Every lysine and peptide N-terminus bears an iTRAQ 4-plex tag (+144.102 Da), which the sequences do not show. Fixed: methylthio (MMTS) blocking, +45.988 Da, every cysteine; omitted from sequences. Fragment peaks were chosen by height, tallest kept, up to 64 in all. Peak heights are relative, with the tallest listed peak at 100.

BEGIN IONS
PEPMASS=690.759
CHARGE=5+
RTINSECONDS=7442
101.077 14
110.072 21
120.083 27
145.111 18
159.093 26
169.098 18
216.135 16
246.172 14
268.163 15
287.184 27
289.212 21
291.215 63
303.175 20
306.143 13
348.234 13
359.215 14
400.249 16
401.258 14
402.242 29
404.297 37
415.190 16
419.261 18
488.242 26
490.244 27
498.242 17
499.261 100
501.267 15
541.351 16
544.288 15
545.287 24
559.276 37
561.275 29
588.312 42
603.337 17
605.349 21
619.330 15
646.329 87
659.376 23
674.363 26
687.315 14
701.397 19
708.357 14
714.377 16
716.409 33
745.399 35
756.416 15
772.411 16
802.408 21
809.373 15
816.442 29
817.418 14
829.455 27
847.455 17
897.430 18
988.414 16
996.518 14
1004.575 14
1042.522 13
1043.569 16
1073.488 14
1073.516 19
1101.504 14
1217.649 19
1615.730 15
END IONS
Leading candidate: AAPDFVAPAVM(ox)PDNSINEKFQFSQHIK
Reliability: 90%
Modified residues: oxidation on M11 | Monoisotopic mass: 3448.7815 Da | Intensity explained: 32% | Bond coverage: 9 of 26 | Protein's organism: Acidithiobacillus ferrooxidans | Observed mass: 3448.759 Da | Residues whose order the peaks leave open: A1-A2, P3-D4, P8-I16, N17-Q24
Annotation:
291.215 → y(1)
404.297 → y(2)
541.351 → y(3)
847.455 → y(11)++
287.184 → b(2)
499.261 → b(4)
646.329 → b(5)
745.399 → b(6)
816.442 → b(7)
268.163 → VAP internal
110.072 → imm(H)
120.083 → imm(F)

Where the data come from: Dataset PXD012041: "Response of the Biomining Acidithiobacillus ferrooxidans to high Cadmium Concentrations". Organism of origin: Acidithiobacillus ferrooxidans ATCC 53993. Recorded for this sample: strain: ATCC 53993; material: cells; itraq mix: control (114), adapted to 100 mM CdSO4 (115), 60 min shock in 75 mM CdSO4 (116). The protease here was trypsin. Instrument = TripleTOF 5600.